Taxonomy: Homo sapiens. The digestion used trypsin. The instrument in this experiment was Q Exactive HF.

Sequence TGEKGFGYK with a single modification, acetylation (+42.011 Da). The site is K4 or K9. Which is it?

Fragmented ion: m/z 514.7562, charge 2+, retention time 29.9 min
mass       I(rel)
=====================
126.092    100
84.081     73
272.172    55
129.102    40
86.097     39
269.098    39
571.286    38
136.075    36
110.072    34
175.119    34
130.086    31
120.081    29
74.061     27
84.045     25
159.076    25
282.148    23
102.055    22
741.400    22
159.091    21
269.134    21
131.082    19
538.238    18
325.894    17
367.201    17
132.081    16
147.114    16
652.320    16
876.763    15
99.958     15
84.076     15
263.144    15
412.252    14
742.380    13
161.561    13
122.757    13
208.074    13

K4 carries the modification: TGEK[Acetyl]GFGYK. Supporting ion data: y1 at 147.114, y3 at 367.201 and y5 at 571.286. Fit: K4, not K9.

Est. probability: 99%
Labelled peaks:
mz,ion
147.114,y1
367.201,y3
571.286,y5
741.400,y6
159.076,b2
129.102,y1-H2O
130.086,y1-NH3
74.061,a1
131.082,a2
84.045,imm(E-H2O)
84.081,imm(K-NH3)
102.055,imm(E)
120.081,imm(F)
126.092,imm(K(ac)-NH3)
136.075,imm(Y)